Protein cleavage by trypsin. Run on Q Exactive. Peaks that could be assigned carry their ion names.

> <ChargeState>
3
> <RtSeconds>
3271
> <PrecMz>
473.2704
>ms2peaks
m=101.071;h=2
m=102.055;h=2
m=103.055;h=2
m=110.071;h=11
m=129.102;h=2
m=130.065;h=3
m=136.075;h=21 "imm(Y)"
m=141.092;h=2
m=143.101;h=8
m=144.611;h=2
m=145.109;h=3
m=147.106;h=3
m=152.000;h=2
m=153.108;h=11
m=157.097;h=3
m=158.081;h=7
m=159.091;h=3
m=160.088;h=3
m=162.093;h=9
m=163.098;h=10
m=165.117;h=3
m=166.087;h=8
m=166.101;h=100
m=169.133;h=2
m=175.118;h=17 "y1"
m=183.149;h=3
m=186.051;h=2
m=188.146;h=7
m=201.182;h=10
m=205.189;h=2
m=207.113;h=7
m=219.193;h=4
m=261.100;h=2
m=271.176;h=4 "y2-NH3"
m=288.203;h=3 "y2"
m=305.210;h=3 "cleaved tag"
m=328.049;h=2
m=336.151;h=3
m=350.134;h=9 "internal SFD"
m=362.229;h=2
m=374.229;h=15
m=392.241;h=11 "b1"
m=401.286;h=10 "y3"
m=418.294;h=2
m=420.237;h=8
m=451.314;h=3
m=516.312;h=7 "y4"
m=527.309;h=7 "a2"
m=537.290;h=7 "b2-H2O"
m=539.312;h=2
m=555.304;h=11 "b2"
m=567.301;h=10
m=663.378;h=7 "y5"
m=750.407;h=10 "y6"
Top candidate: [iTRAQ8plex]-SYISFDILR (0.99)
Theoretical neutral mass: 1416.7920 Da
Error: -1.8 ppm
Intensity explained: 30%
Bonds covered: 8 of 8
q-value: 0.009
Measured neutral mass: 1416.789 Da
Order taken from the database: none